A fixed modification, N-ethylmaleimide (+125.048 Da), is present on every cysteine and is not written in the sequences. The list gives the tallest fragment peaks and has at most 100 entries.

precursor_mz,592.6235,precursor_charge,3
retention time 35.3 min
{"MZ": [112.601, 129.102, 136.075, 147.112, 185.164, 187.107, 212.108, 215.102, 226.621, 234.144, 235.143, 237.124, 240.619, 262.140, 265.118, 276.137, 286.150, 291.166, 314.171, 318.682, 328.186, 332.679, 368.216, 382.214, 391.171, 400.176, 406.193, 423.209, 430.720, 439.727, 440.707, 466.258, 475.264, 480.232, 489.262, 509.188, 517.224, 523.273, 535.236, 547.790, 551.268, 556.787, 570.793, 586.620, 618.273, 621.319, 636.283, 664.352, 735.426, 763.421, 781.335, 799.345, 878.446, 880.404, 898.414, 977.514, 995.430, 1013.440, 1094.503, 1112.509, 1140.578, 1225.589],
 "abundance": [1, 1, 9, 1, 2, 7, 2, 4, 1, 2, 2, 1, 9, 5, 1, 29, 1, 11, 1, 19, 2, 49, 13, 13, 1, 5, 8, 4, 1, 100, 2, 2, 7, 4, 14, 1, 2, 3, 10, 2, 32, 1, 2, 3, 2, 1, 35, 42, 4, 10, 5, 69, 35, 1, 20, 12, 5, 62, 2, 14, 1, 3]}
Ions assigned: 129.102: y1-H2O, 136.075: imm. Y, 147.112: y1, 187.107: int(VD-CO), 212.108: b3++, 215.102: int(VD), 234.144: y2, 237.124: int(YT-CO), 240.619: b4++, 265.118: int(YT), 276.137: b5++, 286.150: b2, 291.166: y3, 314.171: int(VDV), 328.186: int(LVD), 332.679: b6++, 382.214: b7++, 391.171: y7-H2O++, 400.176: y7++, 406.193: y4, 423.209: b3, 430.720: b8-H2O++, 439.727: b8++, 440.707: y8-H2O++, 480.232: b4, 489.262: b9++, 509.188: int(YTED), 517.224: y5-H2O, 523.273: a5, 535.236: y5, 551.268: b5, 570.793: b10++, 586.620: precursor-H2O+++, 618.273: y6-H2O, 621.319: b11++, 636.283: y6, 664.352: b6, 735.426: a7, 763.421: b7, 781.335: y7-H2O, 799.345: y7, 878.446: b8, 880.404: y8-H2O, 898.414: y8, 977.514: b9, 995.430: y9-H2O, 1013.440: y9, 1094.503: y10-H2O, 1112.509: y10, 1140.578: b10, 1225.589: y11
Peptide matches:
#1 REHGALVDVYTEDGSK - high, 99%
Intensity explained: 92%
Residues the ladder does not order: R1-E2

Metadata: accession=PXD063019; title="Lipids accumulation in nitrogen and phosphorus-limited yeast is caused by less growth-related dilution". Organisms in this study: Yarrowia lipolytica and Rhodotorula toruloides. Conditions of this sample: strain: IFO0880; material: cells; method: label-free data-dependent acquisition, Orbitrap Fusion Lumos. The sample was digested using trypsin. Fragment ions were generated by HCD.